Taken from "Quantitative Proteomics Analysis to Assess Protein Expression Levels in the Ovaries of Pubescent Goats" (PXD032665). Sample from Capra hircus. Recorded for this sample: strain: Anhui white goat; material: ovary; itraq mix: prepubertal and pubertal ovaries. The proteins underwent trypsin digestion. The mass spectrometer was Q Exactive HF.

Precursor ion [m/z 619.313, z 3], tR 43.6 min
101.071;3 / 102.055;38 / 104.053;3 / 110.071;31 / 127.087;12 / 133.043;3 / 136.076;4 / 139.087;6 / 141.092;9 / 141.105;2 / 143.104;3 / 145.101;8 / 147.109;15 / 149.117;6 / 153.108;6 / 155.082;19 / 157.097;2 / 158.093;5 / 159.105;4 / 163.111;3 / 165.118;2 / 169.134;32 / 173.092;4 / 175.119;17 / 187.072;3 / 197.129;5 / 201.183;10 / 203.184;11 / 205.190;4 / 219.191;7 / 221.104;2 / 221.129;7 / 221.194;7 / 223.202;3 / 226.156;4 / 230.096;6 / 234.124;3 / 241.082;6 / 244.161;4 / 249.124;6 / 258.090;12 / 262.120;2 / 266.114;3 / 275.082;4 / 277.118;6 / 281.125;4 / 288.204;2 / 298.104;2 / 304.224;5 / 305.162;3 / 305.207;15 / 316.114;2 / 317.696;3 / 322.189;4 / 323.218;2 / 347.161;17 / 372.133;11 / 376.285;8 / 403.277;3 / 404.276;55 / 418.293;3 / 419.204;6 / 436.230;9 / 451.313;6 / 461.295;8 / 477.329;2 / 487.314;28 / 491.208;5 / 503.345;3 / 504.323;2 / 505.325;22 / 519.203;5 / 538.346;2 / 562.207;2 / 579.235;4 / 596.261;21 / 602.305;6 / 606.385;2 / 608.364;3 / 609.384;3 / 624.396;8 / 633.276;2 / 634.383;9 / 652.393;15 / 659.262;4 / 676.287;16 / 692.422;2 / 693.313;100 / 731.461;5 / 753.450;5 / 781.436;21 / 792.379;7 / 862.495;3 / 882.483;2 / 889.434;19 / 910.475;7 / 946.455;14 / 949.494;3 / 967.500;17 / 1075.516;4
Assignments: y1 = 175.119 | y2 = 322.189 | y3 = 436.230 | y4 = 596.261 | y5 = 693.313 | y5^2+ = 347.161 | y6 = 792.379 | y7 = 889.434 | y8 = 946.455 | y9 = 1075.516 | b1 = 404.276 | b2 = 505.325 | b3 = 652.393 | b4 = 781.436 | b5 = 910.475 | b6 = 967.500 | y1-NH3 = 158.093 | y2-NH3 = 305.162 | y3-NH3 = 419.204 | y4-NH3 = 579.235 | y5-NH3 = 676.287 | b2-H2O = 487.314 | b3-H2O = 634.383 | b6-H2O = 949.494 | a1 = 376.285 | a2 = 477.329 | a3 = 624.396 | a5 = 882.483 | internal-GP-CO = 127.087 | internal-GP = 155.082 | internal-PV-CO = 169.134 | internal-EG = 187.072 | internal-PV = 197.129 | internal-TF-CO = 221.129 | internal-PC[+57.0215]-CO = 230.096 | internal-NF-CO = 234.124 | internal-TF = 249.124 | internal-PC[+57.0215] = 258.090 | internal-NF = 262.120 | internal-C[+57.0215]N = 275.082 | internal-FE = 277.118 | internal-EEG-H2O = 298.104 | internal-EEG = 316.114 | internal-PC[+57.0215]N = 372.133 | internal-PC[+57.0215]NF = 519.203 | Imm-E = 102.055 | Imm-C(cam) = 133.043
Proposed peptide: [+304.2054]-VTFEEGPVPC[+57.0215]NFR 0.99
Formula: C76[13C]7H126N21[15N]O24S
Monoisotopic mass: 1854.9241 Da
Bond coverage: 12 of 12
Residues the ladder does not order: none